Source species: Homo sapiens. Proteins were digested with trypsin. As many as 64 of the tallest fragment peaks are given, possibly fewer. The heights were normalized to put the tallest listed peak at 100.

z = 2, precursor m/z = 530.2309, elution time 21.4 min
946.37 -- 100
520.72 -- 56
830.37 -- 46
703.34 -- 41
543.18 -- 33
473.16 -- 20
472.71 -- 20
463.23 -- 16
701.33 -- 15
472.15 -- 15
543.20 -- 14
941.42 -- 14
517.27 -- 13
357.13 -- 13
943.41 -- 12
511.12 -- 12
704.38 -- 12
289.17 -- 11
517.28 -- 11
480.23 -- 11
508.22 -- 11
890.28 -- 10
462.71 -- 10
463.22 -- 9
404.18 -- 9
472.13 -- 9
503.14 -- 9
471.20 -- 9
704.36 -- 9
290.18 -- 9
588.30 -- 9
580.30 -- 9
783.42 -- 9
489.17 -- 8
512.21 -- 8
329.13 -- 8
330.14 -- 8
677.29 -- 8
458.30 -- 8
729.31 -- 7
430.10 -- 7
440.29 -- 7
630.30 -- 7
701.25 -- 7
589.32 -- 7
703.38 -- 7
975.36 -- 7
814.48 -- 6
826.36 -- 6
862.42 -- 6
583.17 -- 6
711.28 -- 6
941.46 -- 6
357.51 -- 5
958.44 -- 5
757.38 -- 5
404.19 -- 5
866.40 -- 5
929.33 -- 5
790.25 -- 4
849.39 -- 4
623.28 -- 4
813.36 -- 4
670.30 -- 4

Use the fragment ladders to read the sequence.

The precursor has m/z 530.2309 and charge 2+, which gives a neutral mass of 1058.447 Da.

y series, read from the C-terminus, beginning at water plus a proton (19.018):
y? 404.18: +385.16 = a stretch of undetermined residues
y? 517.27: +113.09 = L/I
y? 588.30: +71.03 = A
y? 703.34: +115.04 = D
y? 946.37: +243.03 = Y(+79.97)
Last y ion to MH+: 113.08 = L/I

b series, N-terminal residue first, counted from a proton (1.007):
b? 357.13: +356.12 = a stretch of undetermined residues
b? 472.15: +115.02 = D
b? 543.18: +71.03 = A

Together the steps give LY(+79.97)DAL<385.16>, with each open stretch written as its mass. Leu and Ile weigh the same, so both are written L.

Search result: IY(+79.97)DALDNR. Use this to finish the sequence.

385.16 = DNR (calculated 385.171)
Peptide mass: 1058.443 Da (calculated).

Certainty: 0.99
Labelled peaks: a2 at 329.13 | b2 at 357.13 | y3 at 404.18 | b3 at 472.15 | y4 at 517.27 | b4 at 543.18 | y5 at 588.30 | y6 at 703.34 | y7-NH3 at 929.33 | y7 at 946.37